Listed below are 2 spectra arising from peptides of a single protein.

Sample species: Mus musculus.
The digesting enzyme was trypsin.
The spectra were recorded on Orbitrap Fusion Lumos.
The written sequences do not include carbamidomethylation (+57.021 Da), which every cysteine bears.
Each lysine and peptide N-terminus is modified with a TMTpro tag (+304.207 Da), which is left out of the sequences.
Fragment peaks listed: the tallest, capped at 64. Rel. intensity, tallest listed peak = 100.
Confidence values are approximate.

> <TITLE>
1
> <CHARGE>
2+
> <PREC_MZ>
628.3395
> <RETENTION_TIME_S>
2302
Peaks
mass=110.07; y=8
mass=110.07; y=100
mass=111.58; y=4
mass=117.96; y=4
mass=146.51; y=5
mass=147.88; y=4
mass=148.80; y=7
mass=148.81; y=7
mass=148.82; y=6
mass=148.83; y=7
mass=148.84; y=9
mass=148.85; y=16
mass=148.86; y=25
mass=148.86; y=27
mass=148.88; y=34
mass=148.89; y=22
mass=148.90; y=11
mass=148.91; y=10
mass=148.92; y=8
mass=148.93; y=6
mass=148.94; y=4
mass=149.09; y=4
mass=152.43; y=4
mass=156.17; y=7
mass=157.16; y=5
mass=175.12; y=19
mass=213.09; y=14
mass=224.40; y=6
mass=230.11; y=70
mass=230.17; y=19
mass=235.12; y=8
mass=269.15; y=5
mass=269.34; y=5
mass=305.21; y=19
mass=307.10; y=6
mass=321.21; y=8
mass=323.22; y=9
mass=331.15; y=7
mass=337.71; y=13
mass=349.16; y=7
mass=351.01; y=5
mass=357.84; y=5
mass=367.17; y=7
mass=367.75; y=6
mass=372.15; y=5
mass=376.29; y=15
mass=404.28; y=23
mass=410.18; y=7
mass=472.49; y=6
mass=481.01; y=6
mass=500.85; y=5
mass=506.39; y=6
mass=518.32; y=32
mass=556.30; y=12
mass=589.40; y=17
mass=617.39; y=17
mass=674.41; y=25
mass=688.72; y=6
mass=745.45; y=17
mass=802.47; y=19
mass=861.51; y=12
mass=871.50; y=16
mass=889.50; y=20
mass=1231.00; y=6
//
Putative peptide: VNVGAGSHPN - 99%
Ion assignments:
110.07 → H immonium
230.11 → y2
518.32 → b2
674.41 → b4
404.28 → b1
889.50 → b7
802.47 → b6
305.21 → cleaved tag
589.40 → a3
745.45 → b5
617.39 → b3
871.50 → b7-H2O
376.29 → a1
213.09 → y2-NH3
861.51 → a7
235.12 → internal HP
367.17 → y3
349.16 → y3-H2O

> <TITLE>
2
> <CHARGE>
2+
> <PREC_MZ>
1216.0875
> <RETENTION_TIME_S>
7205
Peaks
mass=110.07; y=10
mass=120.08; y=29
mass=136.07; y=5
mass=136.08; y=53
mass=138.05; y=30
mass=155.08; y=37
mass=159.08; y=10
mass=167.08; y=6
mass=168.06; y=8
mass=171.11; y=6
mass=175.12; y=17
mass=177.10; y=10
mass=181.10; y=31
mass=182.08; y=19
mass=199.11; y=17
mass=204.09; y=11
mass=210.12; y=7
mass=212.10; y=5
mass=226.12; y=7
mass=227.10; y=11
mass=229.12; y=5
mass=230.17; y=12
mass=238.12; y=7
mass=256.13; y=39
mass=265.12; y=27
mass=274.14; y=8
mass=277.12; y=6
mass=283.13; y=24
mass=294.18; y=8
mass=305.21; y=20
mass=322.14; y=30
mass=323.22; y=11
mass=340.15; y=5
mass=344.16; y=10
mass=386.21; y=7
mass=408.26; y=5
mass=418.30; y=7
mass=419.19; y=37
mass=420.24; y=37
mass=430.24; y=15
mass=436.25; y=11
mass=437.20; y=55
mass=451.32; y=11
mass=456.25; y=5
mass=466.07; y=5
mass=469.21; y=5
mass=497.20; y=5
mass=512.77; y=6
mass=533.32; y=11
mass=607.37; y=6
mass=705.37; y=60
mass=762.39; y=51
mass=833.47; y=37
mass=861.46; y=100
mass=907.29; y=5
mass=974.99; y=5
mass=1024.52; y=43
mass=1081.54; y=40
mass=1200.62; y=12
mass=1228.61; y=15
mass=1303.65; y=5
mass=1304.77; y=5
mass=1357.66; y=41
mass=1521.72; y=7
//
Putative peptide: DLGDGVYGFEYYPTIPGTY - 99%
Ion assignments:
861.46 → b6
705.37 → b4
437.20 → y4
136.08 → Y immonium
762.39 → b5
1024.52 → b7
1357.66 → b10
1081.54 → b8
256.13 → internal PGT
833.47 → a6
420.24 → b1
155.08 → internal PG
419.19 → y4-H2O
181.10 → internal PT-H2O
322.14 → y3-H2O
120.08 → F immonium
265.12 → y2-H2O
283.13 → y2
305.21 → cleaved tag
182.08 → y1
199.11 → internal PT
1228.61 → b9
1200.62 → a9
533.32 → b2
159.08 → internal GT
238.12 → internal PGT-H2O
277.12 → internal FE
171.11 → internal LG
497.20 → internal YGFE
340.15 → y3

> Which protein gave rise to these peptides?
Filamin-A (Flna, Q8BTM8).